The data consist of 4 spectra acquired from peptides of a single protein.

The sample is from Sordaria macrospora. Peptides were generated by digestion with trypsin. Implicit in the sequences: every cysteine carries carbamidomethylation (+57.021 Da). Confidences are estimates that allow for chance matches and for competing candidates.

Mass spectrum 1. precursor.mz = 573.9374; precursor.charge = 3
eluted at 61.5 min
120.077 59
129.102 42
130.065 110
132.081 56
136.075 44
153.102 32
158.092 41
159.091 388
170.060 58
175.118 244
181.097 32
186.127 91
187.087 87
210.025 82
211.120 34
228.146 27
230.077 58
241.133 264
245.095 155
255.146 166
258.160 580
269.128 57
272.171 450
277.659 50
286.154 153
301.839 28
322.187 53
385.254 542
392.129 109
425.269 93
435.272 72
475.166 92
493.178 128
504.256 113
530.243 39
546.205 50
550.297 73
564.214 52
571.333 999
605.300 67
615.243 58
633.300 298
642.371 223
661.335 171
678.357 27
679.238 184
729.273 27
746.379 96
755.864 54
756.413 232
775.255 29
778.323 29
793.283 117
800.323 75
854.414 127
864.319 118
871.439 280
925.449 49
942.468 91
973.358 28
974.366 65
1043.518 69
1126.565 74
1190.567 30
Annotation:
158.092: y1-NH3
159.091: imm W
175.118: y1
230.077: internal-DN
245.095: internal-PM[+15.9949]
255.146: y2-NH3
258.160: a2
272.171: y2
277.659: y4-NH3 2+
286.154: b2
385.254: y3
392.129: internal-PM[+15.9949]M[+15.9949]
493.178: internal-PM[+15.9949]M[+15.9949]T
530.243: b4
564.214: internal-PM[+15.9949]M[+15.9949]TA
571.333: y4
642.371: y5
679.238: internal-PM[+15.9949]M[+15.9949]TAD
756.413: y6
778.323: b6
854.414: y7-NH3
871.439: y7
925.449: y8-NH3
942.468: y8
1043.518: y9
1126.565: y10-CH4SO
1190.567: y10
Possible identities:
1) WVPM[+15.9949]M[+15.9949]TADNAWLPR, 99%

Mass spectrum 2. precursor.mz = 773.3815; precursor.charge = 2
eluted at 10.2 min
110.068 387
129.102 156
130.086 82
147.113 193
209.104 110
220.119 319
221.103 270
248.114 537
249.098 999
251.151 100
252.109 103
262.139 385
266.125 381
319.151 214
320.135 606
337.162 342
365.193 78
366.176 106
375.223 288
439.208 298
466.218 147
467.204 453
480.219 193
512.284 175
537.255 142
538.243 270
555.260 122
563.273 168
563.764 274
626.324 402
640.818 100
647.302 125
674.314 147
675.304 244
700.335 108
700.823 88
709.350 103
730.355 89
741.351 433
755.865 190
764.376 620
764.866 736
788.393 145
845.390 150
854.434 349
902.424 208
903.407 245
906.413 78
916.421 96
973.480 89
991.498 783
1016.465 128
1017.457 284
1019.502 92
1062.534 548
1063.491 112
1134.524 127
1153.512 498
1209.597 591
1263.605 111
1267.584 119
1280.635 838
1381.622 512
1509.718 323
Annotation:
110.068: imm H
129.102: y1-H2O
130.086: y1-NH3
147.113: y1
209.104: internal-HA
248.114: b2-H2O
249.098: b2-NH3
251.151: internal-HI
252.109: internal-NH
262.139: y2
266.125: b2
319.151: b3-H2O
320.135: b3-NH3
337.162: b3
365.193: internal-NHL
366.176: internal-HID
375.223: y3
466.218: b4-H2O
467.204: b4-NH3
480.219: internal-HIDN
512.284: y4
537.255: b5-H2O
538.243: b5-NH3
555.260: b5
626.324: y5
640.818: y11 2+
674.314: b6-H2O
675.304: b6-NH3
700.335: b12 2+
709.350: y12 2+
741.351: y6
764.376: prec-H2O 2+
764.866: prec-NH3 2+
788.393: b7-NH3
854.434: y7
902.424: b8-H2O
903.407: b8-NH3
973.480: y8-H2O
991.498: y8
1016.465: b9-H2O
1017.457: b9-NH3
1062.534: y9
1153.512: b10-H2O
1209.597: y10
1263.605: y11-NH3
1267.584: b11-NH3
1280.635: y11
1381.622: b12-H2O
Possible identities:
1) QHAFAHIDNHLDK, 99%

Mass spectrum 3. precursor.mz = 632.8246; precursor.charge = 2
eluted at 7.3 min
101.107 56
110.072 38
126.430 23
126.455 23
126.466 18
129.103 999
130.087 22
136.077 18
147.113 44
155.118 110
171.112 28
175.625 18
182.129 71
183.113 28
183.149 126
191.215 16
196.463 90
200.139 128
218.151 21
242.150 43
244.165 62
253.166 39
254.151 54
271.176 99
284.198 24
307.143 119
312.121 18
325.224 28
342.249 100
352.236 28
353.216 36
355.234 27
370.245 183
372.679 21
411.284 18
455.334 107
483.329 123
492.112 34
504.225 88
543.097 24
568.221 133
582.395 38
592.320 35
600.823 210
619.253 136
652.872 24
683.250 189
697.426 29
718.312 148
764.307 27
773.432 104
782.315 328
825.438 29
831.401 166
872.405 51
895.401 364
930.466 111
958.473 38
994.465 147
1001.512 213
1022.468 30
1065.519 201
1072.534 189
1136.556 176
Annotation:
101.107: a1
129.103: y1-H2O
130.087: y1-NH3
147.113: y1
171.112: internal-AV
182.129: b2-H2O
183.113: b2-NH3
200.139: b2
242.150: internal-AAV
253.166: b3-H2O
254.151: b3-NH3
271.176: b3
284.198: internal-AVI
307.143: y2
342.249: a4
352.236: b4-H2O
353.216: b4-NH3
355.234: internal-AAVI
370.245: b4
455.334: a5
483.329: b5
504.225: y4-CH4SO
568.221: y4
582.395: b6
600.823: prec-CH4SO 2+
619.253: y5-CH4SO
683.250: y5
697.426: b7
764.307: y6-H2O
782.315: y6
831.401: y7-CH4SO
895.401: y7
930.466: y8-CH4SO
994.465: y8
1001.512: y9-CH4SO
Possible identities:
1) KAAVIVDNM[+15.9949]CK, 99%

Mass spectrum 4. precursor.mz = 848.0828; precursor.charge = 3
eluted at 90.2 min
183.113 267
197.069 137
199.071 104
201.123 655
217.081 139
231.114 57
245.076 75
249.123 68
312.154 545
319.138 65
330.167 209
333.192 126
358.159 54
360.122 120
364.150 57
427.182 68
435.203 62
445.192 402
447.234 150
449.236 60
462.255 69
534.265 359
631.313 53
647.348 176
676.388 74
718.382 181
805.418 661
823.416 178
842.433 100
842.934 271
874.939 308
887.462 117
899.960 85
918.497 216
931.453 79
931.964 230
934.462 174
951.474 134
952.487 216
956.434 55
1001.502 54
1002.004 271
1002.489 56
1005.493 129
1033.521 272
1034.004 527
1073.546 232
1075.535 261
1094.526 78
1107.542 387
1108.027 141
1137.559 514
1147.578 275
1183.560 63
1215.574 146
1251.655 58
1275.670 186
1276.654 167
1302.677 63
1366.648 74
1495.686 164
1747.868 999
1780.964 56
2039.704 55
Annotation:
183.113: b2-H2O
199.071: internal-SE-H2O
201.123: b2
217.081: internal-SE
312.154: b3-H2O
319.138: internal-GFN
330.167: b3
333.192: y2
360.122: internal-PDM[+15.9949]
364.150: internal-SEF
447.234: y4
534.265: b5
647.348: y6
718.382: y7
805.418: y8
918.497: y9
931.453: y17 2+
1033.521: y10
1147.578: y11
1275.670: y12
1747.868: y16
Possible identities:
1) LSEFGFNPDM[+15.9949]IKNDISALSGGWK, 99%

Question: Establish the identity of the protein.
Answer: Elongation factor 3 (SMACR_03040, A0A8S8ZNZ7).

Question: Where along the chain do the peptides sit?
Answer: KAAVIVDNMCK (271-281), LSEFGFNPDMIKNDISALSGGWK (539-561), QHAFAHIDNHLDK (750-762), WVPMMTADNAWLPR (841-854).

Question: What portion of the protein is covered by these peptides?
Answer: Coverage = 61/1056 residues = 6%.